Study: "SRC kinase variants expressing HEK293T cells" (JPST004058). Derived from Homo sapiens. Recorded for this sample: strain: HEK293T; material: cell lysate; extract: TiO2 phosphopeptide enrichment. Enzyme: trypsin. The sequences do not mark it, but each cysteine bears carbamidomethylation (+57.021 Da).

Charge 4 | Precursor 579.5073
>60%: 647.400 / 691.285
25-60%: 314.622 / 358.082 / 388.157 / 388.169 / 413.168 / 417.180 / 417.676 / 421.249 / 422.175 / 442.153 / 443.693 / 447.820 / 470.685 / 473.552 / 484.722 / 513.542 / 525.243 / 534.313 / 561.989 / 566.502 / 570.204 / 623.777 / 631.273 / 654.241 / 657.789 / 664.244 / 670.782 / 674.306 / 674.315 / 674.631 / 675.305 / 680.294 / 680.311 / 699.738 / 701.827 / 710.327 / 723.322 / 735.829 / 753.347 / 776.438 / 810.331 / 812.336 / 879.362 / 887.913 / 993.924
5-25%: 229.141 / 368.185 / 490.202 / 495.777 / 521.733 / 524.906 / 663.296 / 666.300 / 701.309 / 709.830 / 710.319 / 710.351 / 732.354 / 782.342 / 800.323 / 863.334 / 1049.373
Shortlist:
* EEQHANTSANY[Phospho]DVELLHHK [0.90]
Error: -0.6 ppm; From protein: Integrator complex subunit 13 (INTS13, Q9NVM9); Location: 269-287; Protein's organism: Homo sapiens; Precursor neutral mass: 2314.000 Da; Stretches of unproven order: E1-T7, N10-Y11, D12-V13, L16-K19
Identified fragments: y11+++ = 473.552 | y8++ = 495.777 | y4 = 534.313 | y5 = 647.400 | b11-H2O++ = 654.241 | y10++ = 674.306 | b6-H2O = 691.285 | y11-NH3++ = 701.309 | y11++ = 709.830 | y11++ 13C = 710.327 | y12++ = 753.347 | y6 = 776.438 | a7 = 782.342 | b7 = 810.331 | b8-H2O = 879.362